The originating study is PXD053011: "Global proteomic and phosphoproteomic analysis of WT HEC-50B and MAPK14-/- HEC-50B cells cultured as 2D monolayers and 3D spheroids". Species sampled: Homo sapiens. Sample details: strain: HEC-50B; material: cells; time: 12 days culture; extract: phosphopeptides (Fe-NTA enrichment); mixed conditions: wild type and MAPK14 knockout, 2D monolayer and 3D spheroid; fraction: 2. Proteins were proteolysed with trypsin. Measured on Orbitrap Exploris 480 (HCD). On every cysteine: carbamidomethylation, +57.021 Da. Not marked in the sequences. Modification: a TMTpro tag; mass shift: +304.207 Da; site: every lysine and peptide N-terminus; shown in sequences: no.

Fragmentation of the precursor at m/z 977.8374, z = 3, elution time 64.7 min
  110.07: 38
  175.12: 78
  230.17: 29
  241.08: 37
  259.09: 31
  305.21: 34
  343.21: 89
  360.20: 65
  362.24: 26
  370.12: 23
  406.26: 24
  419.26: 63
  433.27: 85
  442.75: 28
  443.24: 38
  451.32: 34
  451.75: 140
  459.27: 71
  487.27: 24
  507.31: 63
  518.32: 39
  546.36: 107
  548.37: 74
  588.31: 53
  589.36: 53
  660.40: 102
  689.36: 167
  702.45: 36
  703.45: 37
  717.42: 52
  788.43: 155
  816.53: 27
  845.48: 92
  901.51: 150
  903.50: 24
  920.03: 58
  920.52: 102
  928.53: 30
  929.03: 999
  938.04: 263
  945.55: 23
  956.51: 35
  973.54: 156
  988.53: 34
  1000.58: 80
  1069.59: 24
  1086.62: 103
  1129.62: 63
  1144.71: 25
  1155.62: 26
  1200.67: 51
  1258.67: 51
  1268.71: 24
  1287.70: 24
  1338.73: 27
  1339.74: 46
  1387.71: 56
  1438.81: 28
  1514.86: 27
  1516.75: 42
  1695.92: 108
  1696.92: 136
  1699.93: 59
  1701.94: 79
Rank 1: GALNGQGALNSQEEEEVIVTEVGQR
Certainty: 99%
Alternatives: n/a
PTMs: only the fixed ones | Calculated monoisotopic mass: 2930.4906 Da | Matched intensity: 40% | From protein: A-kinase anchor protein 12 (AKAP12, Q02952) | Neutral mass: 2930.490 Da | Order not fixed by the main ion series: G7-A8, G23-Q24
Labelled peaks: 175.12 y1; 305.21 cleaved tag; 360.20 y3; 362.24 b1; 433.27 b2; 442.75 y8-NH3²⁺; 459.27 y4; 546.36 b3; 588.31 y5; 660.40 b4; 689.36 y6; 717.42 b5; 788.43 y7; 845.48 b6; 901.51 y8; 945.55 a8; 956.51 b8-NH3; 973.54 b8; 1000.58 y9; 1069.59 b9-NH3; 1086.62 b9; 1129.62 y10; 1200.67 b10; 1258.67 y11; 1287.70 b11; 1387.71 y12; 1516.75 y13